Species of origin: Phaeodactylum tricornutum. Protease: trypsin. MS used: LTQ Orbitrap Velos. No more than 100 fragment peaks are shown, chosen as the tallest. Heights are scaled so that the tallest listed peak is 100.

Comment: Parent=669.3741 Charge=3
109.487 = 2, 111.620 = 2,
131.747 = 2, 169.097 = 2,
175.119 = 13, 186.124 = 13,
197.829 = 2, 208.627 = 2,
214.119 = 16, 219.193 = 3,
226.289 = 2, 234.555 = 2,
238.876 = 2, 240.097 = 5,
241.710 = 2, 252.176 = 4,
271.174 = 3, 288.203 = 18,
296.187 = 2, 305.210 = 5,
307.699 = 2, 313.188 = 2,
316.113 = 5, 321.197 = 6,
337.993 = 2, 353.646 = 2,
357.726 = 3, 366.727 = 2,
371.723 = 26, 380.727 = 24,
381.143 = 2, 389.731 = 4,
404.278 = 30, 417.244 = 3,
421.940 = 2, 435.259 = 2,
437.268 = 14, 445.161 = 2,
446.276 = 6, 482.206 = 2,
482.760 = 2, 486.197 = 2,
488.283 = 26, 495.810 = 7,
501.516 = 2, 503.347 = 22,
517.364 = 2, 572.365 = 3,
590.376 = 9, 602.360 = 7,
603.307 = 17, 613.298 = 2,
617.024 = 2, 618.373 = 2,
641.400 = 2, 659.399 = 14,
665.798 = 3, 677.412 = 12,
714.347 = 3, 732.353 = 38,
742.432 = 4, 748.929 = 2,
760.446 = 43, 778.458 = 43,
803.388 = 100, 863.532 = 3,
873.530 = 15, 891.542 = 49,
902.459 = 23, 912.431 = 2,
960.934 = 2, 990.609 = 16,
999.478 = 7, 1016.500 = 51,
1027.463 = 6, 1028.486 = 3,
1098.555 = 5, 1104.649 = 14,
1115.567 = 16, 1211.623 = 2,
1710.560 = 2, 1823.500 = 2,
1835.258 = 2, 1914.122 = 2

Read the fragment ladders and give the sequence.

The precursor is at m/z 669.3741, its charge is 3+, and its neutral mass is 2005.100 Da.

The y series goes from the C-terminus, and its starting value is water plus a proton (19.018):
y1 175.119: +156.101 = R
y2 288.203: +113.084 = L/I
y3 417.244: +129.041 = E
y4 488.283: +71.039 = A
y5 603.307: +115.024 = D
y6 732.353: +129.046 = E
y7 803.388: +71.035 = A
y8 902.459: +99.071 = V
y9 1016.500: +114.041 = N
y10 1115.567: +99.067 = V
From the final y ion to the full peptide (MH+): 890.54 = an open gap

Beginning at a proton (1.007), read the b ions from the N-terminus:
b1 404.278: +403.271 = V with the terminal +304.21
b2 503.347: +99.069 = V
b3 590.376: +87.029 = S
b4 677.412: +87.036 = S
b5 778.458: +101.046 = T
b6 891.542: +113.084 = L/I
b7 990.609: +99.067 = V
b8 1104.649: +114.040 = N

The peptide assignment is [iTRAQ8plex]-VVSSTLVNVAEDAELR, for which the calculated mass is 2005.100 Da. Note that the steps do not separate L from I.

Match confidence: near certain, 99%
Peaks accounted for: 175.119 (y1), 186.124 (int(VN-28)), 214.119 (int(VN)), 271.174 (y2-17), 288.203 (y2), 305.210 (cleaved tag), 313.188 (int(VNV)), 316.113 (int(AED)), 404.278 (b1), 417.244 (y3), 488.283 (y4), 503.347 (b2), 572.365 (b3-18), 590.376 (b3), 603.307 (y5), 659.399 (b4-18), 677.412 (b4), 714.347 (y6-18), 732.353 (y6), 760.446 (b5-18), 778.458 (b5), 803.388 (y7), 873.530 (b6-18), 891.542 (b6), 902.459 (y8), 990.609 (b7), 999.478 (y9-17), 1016.500 (y9), 1104.649 (b8), 1115.567 (y10), 1211.623 (y11-17)